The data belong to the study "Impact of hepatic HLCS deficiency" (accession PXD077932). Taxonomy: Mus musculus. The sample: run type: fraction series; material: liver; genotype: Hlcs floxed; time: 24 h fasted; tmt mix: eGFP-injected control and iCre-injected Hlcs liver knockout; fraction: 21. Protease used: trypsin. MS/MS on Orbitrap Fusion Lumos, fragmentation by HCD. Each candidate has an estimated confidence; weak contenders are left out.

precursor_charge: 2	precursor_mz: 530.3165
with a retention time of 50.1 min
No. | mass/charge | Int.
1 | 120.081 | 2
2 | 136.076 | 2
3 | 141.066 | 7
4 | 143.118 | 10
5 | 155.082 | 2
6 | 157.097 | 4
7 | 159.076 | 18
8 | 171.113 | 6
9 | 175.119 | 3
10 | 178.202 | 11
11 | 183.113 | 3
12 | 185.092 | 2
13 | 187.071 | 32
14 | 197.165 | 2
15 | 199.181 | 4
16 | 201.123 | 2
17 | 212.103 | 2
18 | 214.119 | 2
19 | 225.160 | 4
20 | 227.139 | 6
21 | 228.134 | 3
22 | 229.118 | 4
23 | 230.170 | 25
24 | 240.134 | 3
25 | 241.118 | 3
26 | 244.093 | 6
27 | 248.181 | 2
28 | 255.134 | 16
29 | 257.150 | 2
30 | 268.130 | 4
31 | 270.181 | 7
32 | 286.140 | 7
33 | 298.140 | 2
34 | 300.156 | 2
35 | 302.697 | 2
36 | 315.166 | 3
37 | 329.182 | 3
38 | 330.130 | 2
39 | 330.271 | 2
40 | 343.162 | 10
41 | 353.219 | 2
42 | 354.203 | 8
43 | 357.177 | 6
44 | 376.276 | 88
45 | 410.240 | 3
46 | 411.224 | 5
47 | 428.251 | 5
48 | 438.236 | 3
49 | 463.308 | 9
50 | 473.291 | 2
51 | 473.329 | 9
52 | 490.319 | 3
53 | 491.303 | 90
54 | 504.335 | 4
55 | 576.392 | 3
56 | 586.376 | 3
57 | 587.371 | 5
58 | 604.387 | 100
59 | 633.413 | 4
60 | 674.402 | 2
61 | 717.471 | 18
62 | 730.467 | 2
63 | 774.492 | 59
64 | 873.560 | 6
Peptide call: GEVGLLDK[TMT6plex] (0.99)
Modifications: a TMT 6/10/11-plex tag on K8; Theoretical neutral mass: 1058.6175 Da; Bond coverage: 6 of 7; Taxon: Mus musculus; Neutral mass: 1058.618 Da
Peaks accounted for: [(143.118, "int. GL-CO"), (157.097, "int. VG"), (159.076, "a2"), (171.113, "int. GL"), (187.071, "b2"), (201.123, "int. EV-CO"), (229.118, "int. EV"), (230.170, "whole tag"), (268.130, "b3-H2O"), (270.181, "int. VGL"), (286.140, "b3"), (315.166, "a4"), (343.162, "b4"), (376.276, "y1"), (438.236, "b5-H2O"), (473.291, "y2-H2O"), (491.303, "y2"), (586.376, "y3-H2O"), (604.387, "y3"), (717.471, "y4"), (774.492, "y5"), (873.560, "y6")]